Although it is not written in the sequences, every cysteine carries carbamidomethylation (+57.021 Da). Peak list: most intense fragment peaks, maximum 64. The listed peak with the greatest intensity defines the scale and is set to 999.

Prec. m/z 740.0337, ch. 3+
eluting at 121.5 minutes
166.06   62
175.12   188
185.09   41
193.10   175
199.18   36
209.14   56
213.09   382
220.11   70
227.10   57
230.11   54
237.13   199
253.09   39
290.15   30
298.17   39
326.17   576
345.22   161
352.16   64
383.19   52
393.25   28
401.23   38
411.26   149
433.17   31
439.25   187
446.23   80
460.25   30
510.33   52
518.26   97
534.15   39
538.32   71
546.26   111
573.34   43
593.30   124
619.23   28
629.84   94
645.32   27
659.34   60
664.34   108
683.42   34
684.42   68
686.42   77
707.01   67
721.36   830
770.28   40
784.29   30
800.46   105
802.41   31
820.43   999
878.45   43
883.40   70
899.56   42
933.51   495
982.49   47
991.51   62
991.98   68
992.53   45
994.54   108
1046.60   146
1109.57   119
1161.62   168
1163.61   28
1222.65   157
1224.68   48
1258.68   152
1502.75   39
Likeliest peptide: VHN(+0.98)GMDDLILDGHNILDGLR
Confidence: very strong, 98%
PTMs: deamidation on N3 | Molecular formula: C94H152N28O32S | Calculated mass: 2217.0848 Da | Mass error: -2.5 ppm | Backbone bonds with an ion: 13 of 19 | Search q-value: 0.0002 | Protein match: Golgi SNAP receptor complex member 2 (GOSR2, O14653) | Species: Homo sapiens | Neutral mass: 2217.079 Da | Residues whose order the peaks leave open: G4-D7, G12-H13, G18-L19
Ions assigned:
| m/z | ion |
|---|---|
| 175.12 | y_1 |
| 209.14 | a_2 |
| 237.13 | b_2 |
| 345.22 | y_3 |
| 352.16 | b_3 |
| 433.17 | b_8-H2O(2+) |
| 460.25 | y_4 |
| 546.26 | b_10-H2O(2+) |
| 573.34 | y_5 |
| 686.42 | y_6 |
| 707.01 | y_19(3+) |
| 770.28 | b_7 |
| 800.46 | y_7 |
| 982.49 | y_18-H2O(2+) |
| 994.54 | y_9 |
| 1109.57 | y_10 |
| 1222.65 | y_11 |

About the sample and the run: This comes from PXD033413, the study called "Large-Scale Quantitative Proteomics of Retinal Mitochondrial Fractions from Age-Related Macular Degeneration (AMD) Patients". The sample was obtained from Homo sapiens. The proteins underwent trypsin digestion. Instrument = Orbitrap Fusion Lumos.